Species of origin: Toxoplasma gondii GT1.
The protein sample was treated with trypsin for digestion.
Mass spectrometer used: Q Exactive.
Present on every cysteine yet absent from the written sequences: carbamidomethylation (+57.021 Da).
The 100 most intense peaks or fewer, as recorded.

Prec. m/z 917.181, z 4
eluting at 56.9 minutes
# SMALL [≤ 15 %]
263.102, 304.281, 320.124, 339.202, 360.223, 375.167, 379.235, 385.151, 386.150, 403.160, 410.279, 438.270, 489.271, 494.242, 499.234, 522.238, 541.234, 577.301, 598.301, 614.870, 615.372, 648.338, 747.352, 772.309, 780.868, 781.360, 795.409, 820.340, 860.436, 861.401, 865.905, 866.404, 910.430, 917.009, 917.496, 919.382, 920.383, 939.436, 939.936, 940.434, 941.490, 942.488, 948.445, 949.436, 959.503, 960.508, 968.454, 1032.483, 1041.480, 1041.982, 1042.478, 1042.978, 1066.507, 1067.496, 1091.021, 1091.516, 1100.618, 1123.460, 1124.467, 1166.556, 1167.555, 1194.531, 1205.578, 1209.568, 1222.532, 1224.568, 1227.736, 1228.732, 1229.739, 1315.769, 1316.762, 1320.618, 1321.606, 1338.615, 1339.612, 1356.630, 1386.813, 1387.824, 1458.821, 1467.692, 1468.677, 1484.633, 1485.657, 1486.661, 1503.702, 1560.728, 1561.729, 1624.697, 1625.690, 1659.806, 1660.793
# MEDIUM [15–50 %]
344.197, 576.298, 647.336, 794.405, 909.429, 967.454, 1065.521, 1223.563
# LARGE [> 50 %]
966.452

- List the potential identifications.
  FTLCPQLVPGRDDCAFFGVFDGTVGDFASENVK (0.99)

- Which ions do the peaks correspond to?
  263.102: int FD
320.124: int FDG
339.202: int PQL
344.197: b3-18
360.223: y3
375.167: int TLC
386.150: int CPQ
438.270: int PQLV
489.271: y4
494.242: a4
499.234: int LCPQ
522.238: b4
541.234: int PGRDD
576.298: y5
577.301: y5 iso1
647.336: y6
648.338: y6 iso1
747.352: b6
794.405: y7
795.409: y7 iso1
860.436: b7
865.905: b15^2+
866.404: b15^2+ iso1
909.429: y8
910.430: y8 iso1
939.436: b16^2+
939.936: b16^2+ iso1
940.434: b16^2+ iso2
941.490: b8-18
942.488: b8-18 iso1
948.445: y9-18
949.436: y9-17
959.503: b8
960.508: b8 iso1
966.452: y9
967.454: y9 iso1
968.454: y9 iso2
1032.483: b18-18^2+
1041.480: b18^2+
1041.982: b18^2+ iso1
1042.478: b18^2+ iso2
1042.978: b18^2+ iso3
1065.521: y10
1091.021: b19^2+
1091.516: b19^2+ iso1
1166.556: y11
1167.555: y11 iso1
1205.578: y12-18
1320.618: y13-18
1338.615: y13
1339.612: y13 iso1

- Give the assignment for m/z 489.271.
  For m/z 489.271, the assignment is y4: the last 4 residues (ENVK), charge 1+.

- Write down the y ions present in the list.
  y3, y4, y5, y6, y7, y8, y9, y10, y11 and y13.